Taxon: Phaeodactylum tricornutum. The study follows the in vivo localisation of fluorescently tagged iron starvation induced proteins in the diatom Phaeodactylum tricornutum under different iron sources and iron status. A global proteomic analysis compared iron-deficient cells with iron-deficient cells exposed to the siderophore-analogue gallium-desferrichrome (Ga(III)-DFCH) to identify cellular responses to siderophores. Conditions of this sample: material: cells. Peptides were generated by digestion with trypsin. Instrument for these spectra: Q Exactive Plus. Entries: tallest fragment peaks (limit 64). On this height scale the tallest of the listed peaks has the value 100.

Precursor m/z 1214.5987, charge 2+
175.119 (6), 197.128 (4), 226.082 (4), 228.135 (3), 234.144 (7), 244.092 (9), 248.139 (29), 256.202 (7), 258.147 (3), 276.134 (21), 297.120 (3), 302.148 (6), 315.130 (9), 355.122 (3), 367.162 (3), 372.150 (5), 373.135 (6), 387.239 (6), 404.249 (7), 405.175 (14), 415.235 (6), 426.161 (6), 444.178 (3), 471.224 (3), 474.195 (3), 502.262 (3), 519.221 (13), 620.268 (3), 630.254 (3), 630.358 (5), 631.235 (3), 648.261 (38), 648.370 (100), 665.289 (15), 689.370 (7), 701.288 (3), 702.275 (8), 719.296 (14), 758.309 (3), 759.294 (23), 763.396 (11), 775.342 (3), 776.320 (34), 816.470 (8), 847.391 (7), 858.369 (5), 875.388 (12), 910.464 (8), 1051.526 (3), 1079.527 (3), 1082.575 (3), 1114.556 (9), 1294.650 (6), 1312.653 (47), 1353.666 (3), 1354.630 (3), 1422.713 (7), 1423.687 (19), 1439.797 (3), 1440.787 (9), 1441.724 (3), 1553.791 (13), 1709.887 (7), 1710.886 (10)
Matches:
1) (cam)-AFENEAGVIQPTGFFDPFGLSK [more likely than not, 70%]
Peak annotations:
mz,ion
648.370,y6
1312.653,y12
648.261,b5
776.320,b7
248.139,a2
759.294,b7-NH3
276.134,b2
1423.687,y13-NH3
665.289,int PTGFFD
405.175,b3
719.296,b6
519.221,b4
1553.791,y14
875.388,b8
763.396,y7
1710.886,y16 isotope
315.130,int NEA
244.092,int EN
1114.556,y10
702.275,b6-NH3
910.464,y8
847.391,a8
404.249,y4
1709.887,y16
234.144,y2
1422.713,y13-H2O
415.235,int PFGL
1294.650,y12-H2O
373.135,int ENE
302.148,int PFG
372.150,int NEAG
858.369,b8-NH3
630.358,y6-H2O
226.082,int EN-H2O
502.262,int PFGLS
631.235,b5-NH3
355.122,int ENE-H2O
630.254,b5-H2O
297.120,int NEA-H2O
258.147,int GLS
228.135,int AGV
1354.630,b13-NH3
758.309,b7-H2O
620.268,a5
701.288,b6-H2O